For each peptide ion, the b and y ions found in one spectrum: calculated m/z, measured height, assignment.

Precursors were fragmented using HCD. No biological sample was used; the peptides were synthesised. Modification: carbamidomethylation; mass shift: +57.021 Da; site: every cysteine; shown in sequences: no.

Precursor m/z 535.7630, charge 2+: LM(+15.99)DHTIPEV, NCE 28
118.086 24 y1
247.129 5 y2
261.127 1 b2
307.634 2 b5(2+)
344.182 96 y3
364.176 6 b6(2+)
412.702 9 b7(2+)
477.223 7 b8(2+)
513.213 6 b4
614.260 31 b5
727.344 100 b6
810.399 1 y7
824.397 2 b7
953.440 36 b8

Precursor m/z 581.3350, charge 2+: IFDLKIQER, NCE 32
175.119 36 y1
261.160 14 b2
304.162 4 y2
337.203 13 y5(2+)
376.187 56 b3
393.745 32 y6(2+)
432.220 24 y3
451.259 30 y7(2+)
489.271 4 b4
524.793 84 y8(2+)
545.304 67 y4
617.366 4 b5
673.399 58 y5
730.450 3 b6
786.483 44 y6
901.510 100 y7
1048.579 22 y8

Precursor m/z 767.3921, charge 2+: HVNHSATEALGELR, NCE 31
175.119 13 y1
237.135 68 b2
288.203 31 y2
351.178 17 b3
417.246 2 y3
488.236 11 b4
559.273 2 b11(2+)
575.268 6 b5
587.351 7 y5
592.307 16 y11(2+)
623.794 4 b12(2+)
646.306 4 b6
649.328 30 y12(2+)
658.388 19 y6
698.863 15 y13(2+)
747.353 2 b7
787.431 11 y7
876.396 4 b8
888.479 23 y8
947.433 5 b9
959.516 39 y9
1046.548 71 y10
1060.517 4 b10
1117.538 2 b11
1183.607 45 y11
1246.581 8 b12
1297.650 100 y12
1359.665 2 b13
1396.718 10 y13

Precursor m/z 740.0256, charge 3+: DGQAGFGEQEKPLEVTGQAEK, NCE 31
147.113 12 y1
173.056 35 b2
276.155 10 y2
301.114 76 b3
347.193 19 y3
372.151 24 b4
429.173 7 b5
475.251 5 y4
532.273 22 y5
536.288 11 y10(2+)
576.241 5 b6
600.335 11 y11(2+)
633.320 34 y6
664.856 3 y12(2+)
728.886 9 y13(2+)
732.389 24 y7
762.305 1 b8
793.407 7 y14(2+)
821.918 52 y15(2+)
861.431 23 y8
895.452 28 y16(2+)
923.963 86 y17(2+)
959.481 66 y18(2+)
974.515 8 y9
1019.406 2 b10
1071.568 100 y10
1199.663 14 y11
1328.706 8 y12
1456.764 3 y13

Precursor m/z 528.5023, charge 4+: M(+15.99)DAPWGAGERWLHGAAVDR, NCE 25
175.119 4 y1
263.070 19 b2
334.107 17 b3
363.188 4 y7(2+)
456.237 2 y12(3+)
460.251 3 y4
479.916 2 y13(3+)
498.924 8 y14(3+)
508.566 2 b13(3+)
531.289 2 y5
551.253 2 b15(3+)
560.950 9 y15(3+)
588.310 12 y6
593.301 100 y16(3+)
616.980 40 y17(3+)
646.297 2 b18(3+)
655.322 14 y18(3+)
683.852 4 y12(2+)
693.817 2 b12(2+)
719.371 2 y13(2+)
725.369 2 y7
747.882 13 y14(2+)
840.921 5 y15(2+)
889.448 2 y16(2+)

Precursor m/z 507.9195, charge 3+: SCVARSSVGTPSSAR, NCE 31
175.119 15 y1
246.156 2 y2
248.070 30 b2
259.140 47 y5(2+)
287.642 2 b5(2+)
309.664 4 y6(2+)
331.158 1 b6(2+)
333.188 6 y3
347.138 3 b3
374.674 4 b7(2+)
420.220 23 y4
452.719 3 b9(2+)
503.243 2 b10(2+)
517.273 100 y5
552.791 3 y11(2+)
574.277 4 b5
588.310 35 y12(2+)
618.321 7 y6
637.844 86 y13(2+)
675.342 32 y7
717.860 4 y14(2+)
748.341 20 b7
774.410 2 y8
847.409 11 b8
861.442 1 y9
904.431 18 b9
948.474 2 y10
1005.478 11 b10

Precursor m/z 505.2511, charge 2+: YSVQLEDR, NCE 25
175.119 7 y1
251.103 44 b2
290.146 11 y2
330.669 7 y5(2+)
350.171 4 b3
380.203 33 y6(2+)
419.188 24 y3
423.719 2 y7(2+)
478.230 8 b4
532.273 69 y4
591.314 2 b5
660.331 100 y5
759.400 82 y6
846.432 63 y7

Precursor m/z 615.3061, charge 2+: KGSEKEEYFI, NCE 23
132.102 7 y1
186.124 4 b2
279.170 32 y2
394.693 1 b7(2+)
402.198 4 b4
442.234 3 y3
476.225 12 b8(2+)
530.293 4 b5
549.759 100 b9(2+)
659.336 3 b6
788.378 9 b7
951.442 20 b8
1044.488 2 y8
1098.510 6 b9
1101.510 9 y9

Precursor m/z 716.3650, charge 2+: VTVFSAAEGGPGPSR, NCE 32
175.119 5 y1
201.123 35 b2
262.151 1 y2
300.192 9 b3
359.204 7 y3
416.225 2 y4
447.260 2 b4
513.278 22 y5
534.292 1 b5
566.773 3 y12(2+)
570.299 21 y6
605.329 3 b6
616.307 1 y13(2+)
627.321 70 y7
756.363 49 y8
827.401 70 y9
898.438 55 y10
985.470 100 y11
1132.538 79 y12
1231.607 21 y13
1332.654 3 y14

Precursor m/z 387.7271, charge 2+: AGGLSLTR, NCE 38
129.066 28 b2
175.119 34 y1
186.087 18 b3
276.167 14 y2
389.251 18 y3
476.283 100 y4
589.367 10 y5
646.388 23 y6
703.410 36 y7

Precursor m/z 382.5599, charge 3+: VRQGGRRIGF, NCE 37
166.086 100 y1
192.621 5 b3(2+)
223.108 40 y2
256.177 36 b2
327.693 26 b6(2+)
353.211 7 y6(2+)
381.722 38 y7(2+)
384.235 14 b3
405.744 14 b7(2+)
441.257 7 b4
445.751 57 y8(2+)
462.286 2 b8(2+)
492.293 26 y4
498.278 19 b5
654.379 10 b6
762.437 5 y7

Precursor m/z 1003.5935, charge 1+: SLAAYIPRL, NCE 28
201.123 5 b2
272.160 22 b3
343.198 57 b4
385.256 90 y3
498.340 15 y4
506.261 100 b5
619.345 37 b6
661.403 10 y5
732.440 13 y6
803.477 8 y7
872.499 50 b8

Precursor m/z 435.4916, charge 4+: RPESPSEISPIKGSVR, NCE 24
175.119 3 y1
235.622 2 b4(2+)
252.829 2 y7(3+)
254.161 15 b2
273.672 6 y5(2+)
281.840 2 y8(3+)
284.148 4 b5(2+)
327.664 4 b6(2+)
330.214 2 y6(2+)
361.219 2 y3
378.740 43 y7(2+)
383.204 29 b3
392.185 3 b7(2+)
418.241 34 y4
422.256 58 y8(2+)
423.910 70 y12(3+)
470.236 100 b4
478.798 47 y9(2+)
492.243 2 b9(2+)
543.319 56 y10(2+)
546.336 20 y5
586.835 75 y11(2+)
635.362 26 y12(2+)
654.321 10 b6
659.420 3 y6
678.878 1 y13(2+)
756.473 15 y7
783.363 14 b7
843.505 8 y8
956.589 1 y9